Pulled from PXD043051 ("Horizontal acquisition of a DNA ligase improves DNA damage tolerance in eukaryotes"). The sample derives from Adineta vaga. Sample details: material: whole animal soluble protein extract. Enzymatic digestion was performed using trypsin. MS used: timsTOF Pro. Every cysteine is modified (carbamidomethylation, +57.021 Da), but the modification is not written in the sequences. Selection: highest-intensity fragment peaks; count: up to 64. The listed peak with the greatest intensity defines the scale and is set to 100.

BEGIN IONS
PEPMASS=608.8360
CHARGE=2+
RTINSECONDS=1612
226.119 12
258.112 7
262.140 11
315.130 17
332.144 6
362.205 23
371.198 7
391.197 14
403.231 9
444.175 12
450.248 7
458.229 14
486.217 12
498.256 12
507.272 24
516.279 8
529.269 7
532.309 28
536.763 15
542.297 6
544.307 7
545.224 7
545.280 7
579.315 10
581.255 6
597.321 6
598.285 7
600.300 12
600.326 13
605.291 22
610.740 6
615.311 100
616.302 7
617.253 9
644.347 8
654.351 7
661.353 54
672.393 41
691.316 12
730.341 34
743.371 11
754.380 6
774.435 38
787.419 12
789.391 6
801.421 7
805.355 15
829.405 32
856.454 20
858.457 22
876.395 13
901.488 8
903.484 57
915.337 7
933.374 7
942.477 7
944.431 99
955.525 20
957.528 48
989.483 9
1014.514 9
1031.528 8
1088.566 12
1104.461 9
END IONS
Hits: {"KMVADPTLVDK": "99%"}
Modified residues: none
Formula: C53H93N13O17S
Intensity explained: 20%
Bond coverage: 8 of 10
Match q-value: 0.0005
Measured neutral mass: 1215.657 Da
Residues the ladder does not order: P6-T7, D10-K11
What each peak is: y2 (262.140) | b5 (545.280) | parent-NH3²⁺ (600.326) | y6 (672.393) | b7 (743.371) | y7 (787.419) | b8 (856.454) | y8 (858.457) | b9 (955.525) | y9 (957.528) | y10 (1088.566)